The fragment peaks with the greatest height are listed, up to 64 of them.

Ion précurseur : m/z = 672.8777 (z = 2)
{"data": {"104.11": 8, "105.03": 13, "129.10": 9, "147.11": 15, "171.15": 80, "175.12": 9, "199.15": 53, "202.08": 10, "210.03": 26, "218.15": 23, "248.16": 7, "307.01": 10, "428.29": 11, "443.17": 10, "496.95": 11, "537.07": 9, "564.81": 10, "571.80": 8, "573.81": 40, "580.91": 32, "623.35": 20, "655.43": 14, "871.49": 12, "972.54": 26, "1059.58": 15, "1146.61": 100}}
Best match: VVSSTSEARPIAK
Estimated confidence: 0.99
PTMs: none | Formula: C57H101N17O20 | Matched intensity: 74% | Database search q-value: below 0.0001 | Neutral mass: 1343.741 Da | Order not shown by the fragments: S6-E7, A8-R9, P10-I11
Fragment matches: 129.10 y1-H2O; 147.11 y1; 171.15 a2; 199.15 b2; 218.15 y2; 428.29 y4; 564.81 y11-H2O^2; 573.81 y11^2; 623.35 y12^2; 655.43 y6; 871.49 y8; 972.54 y9; 1059.58 y10; 1146.61 y11

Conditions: Proteolysis: trypsin. Data were collected on Q Exactive.